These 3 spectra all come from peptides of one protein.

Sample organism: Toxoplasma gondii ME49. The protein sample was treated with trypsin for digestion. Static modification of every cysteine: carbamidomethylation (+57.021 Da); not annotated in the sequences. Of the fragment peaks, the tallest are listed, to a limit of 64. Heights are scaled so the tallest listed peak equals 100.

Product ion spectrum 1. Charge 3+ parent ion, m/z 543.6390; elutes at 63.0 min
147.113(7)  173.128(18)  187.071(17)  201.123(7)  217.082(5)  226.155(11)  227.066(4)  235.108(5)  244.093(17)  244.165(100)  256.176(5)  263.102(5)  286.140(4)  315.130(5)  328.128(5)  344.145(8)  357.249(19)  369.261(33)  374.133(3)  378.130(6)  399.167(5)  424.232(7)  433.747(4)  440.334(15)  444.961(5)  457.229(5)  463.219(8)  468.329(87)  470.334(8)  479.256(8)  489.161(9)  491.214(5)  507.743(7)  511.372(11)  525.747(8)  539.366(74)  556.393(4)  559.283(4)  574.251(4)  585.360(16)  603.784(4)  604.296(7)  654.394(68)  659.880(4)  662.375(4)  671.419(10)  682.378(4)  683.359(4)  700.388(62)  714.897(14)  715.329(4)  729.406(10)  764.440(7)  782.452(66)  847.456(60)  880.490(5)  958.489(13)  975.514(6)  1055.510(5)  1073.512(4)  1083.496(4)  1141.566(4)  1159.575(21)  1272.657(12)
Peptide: RVLVADQFDDLLPK
ID confidence: almost certain
Peak assignments:
147.113: y1
187.071: int(AD)
226.155: b4-NH3++
235.108: int(FD-CO)
244.093: int(DQ)
244.165: y2
256.176: b2
263.102: int(FD)
286.140: int(VAD)
315.130: int(ADQ)
344.145: int(DDL)
357.249: y3
369.261: b3
378.130: int(FDD)
424.232: y7++
440.334: a4
457.229: int(DDLL)
468.329: b4
470.334: y4
479.256: y8-H2O++
491.214: int(FDDL)
511.372: a5
539.366: b5
585.360: y5
654.394: b6
682.378: y6-H2O
683.359: y6-NH3
700.388: y6
764.440: b7-H2O
782.452: b7
847.456: y7
958.489: y8-NH3
975.514: y8
1073.512: y9-NH3
1141.566: b10-H2O
1159.575: b10
1272.657: b11

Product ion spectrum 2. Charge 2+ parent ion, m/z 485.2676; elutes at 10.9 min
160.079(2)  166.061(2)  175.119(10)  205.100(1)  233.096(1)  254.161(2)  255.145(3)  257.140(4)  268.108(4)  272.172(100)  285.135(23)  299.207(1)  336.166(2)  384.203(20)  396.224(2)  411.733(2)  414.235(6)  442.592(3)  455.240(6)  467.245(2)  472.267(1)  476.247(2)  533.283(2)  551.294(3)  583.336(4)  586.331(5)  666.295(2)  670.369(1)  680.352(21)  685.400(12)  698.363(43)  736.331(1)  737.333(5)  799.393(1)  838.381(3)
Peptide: FHVAKDPR
ID confidence: almost certain
Peak assignments:
175.119: y1
254.161: y2-H2O
255.145: y2-NH3
257.140: a2
272.172: y2
285.135: b2
299.207: int(VAK)
384.203: b3
411.733: y7++
414.235: int(VAKD)
455.240: b4
583.336: b5
586.331: y5
670.369: a6
680.352: b6-H2O
685.400: y6
698.363: b6

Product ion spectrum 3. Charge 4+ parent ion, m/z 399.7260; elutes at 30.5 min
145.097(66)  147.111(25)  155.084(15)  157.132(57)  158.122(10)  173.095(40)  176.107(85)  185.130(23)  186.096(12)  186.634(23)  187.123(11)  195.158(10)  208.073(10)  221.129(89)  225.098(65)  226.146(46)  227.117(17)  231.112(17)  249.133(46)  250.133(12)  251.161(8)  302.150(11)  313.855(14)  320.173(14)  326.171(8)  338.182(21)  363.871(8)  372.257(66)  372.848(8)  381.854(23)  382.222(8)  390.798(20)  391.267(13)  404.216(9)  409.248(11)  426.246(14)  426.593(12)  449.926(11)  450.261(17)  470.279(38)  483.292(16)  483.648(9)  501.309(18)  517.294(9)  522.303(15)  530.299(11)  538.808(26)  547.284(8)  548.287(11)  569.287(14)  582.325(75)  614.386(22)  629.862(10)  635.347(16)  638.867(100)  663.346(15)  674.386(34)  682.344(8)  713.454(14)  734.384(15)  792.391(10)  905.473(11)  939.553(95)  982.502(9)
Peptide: FTALSHPEVLEPKK
ID confidence: almost certain
Peak assignments:
147.111: y1
157.132: int(AL-CO)
185.130: int(AL)
186.634: y3++
221.129: a2
225.098: int(SH)
231.112: b2-H2O
302.150: b3-H2O
313.855: y8+++
320.173: int(LSH-H2O)
326.171: int(PEV)
338.182: int(LSH)
372.257: y3
426.246: y11+++
449.926: y12+++
450.261: y12+++ isotope
470.279: y8++
483.292: y4-H2O
501.309: y4
530.299: y9-NH3++
538.808: y9++
582.325: y10++
614.386: y5
629.862: y11-H2O++
638.867: y11++
674.386: y12++
713.454: y6
939.553: y8
982.502: b9

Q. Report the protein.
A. Heat shock protein 90, putative (TGME49_244560, A0A125YHZ8).

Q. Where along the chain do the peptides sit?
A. FTALSHPEVLEPKK (129-142), FHVAKDPR (238-245), RVLVADQFDDLLPK (431-444).

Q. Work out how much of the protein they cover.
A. 4% (36 of 847 residues).